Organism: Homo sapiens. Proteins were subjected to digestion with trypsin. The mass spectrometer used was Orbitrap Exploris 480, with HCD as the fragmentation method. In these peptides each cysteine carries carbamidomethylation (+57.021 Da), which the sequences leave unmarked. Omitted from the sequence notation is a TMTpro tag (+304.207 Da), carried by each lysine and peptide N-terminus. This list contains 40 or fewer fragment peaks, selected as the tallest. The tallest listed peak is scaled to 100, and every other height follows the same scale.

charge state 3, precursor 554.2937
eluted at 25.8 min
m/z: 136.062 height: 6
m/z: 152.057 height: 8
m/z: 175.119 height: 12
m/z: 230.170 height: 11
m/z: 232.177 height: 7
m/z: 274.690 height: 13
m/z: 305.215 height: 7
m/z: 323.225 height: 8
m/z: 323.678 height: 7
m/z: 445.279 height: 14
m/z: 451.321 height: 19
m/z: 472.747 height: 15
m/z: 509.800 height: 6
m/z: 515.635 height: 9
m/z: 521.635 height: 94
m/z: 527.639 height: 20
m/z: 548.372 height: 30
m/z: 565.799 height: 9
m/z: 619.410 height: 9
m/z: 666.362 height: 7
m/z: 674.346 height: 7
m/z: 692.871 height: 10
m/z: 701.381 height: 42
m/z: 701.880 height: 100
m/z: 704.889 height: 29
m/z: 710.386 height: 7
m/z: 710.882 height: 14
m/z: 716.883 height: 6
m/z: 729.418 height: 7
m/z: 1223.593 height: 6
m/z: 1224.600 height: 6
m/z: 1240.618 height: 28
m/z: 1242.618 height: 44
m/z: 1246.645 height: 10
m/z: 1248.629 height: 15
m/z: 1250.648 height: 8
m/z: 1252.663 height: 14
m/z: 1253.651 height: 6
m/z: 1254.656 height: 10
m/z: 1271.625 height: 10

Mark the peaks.
- 521.635: p-98^3
- 1242.618: y9
- 548.372: y2
- 451.321: y1
- 472.747: b8-98^2
- 445.279: y6^2
- 274.690: y2^2
- 619.410: y3
- 305.215: intact tag
- 674.346: b5-98
- 1224.600: y9-18
- 509.800: y7^2

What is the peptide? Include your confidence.
- GGGS(ph)EGGRAPK (confidence 0.99)

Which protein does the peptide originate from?
Heterogeneous nuclear ribonucleoprotein L (HNRNPL, P14866), residues 49 to 59.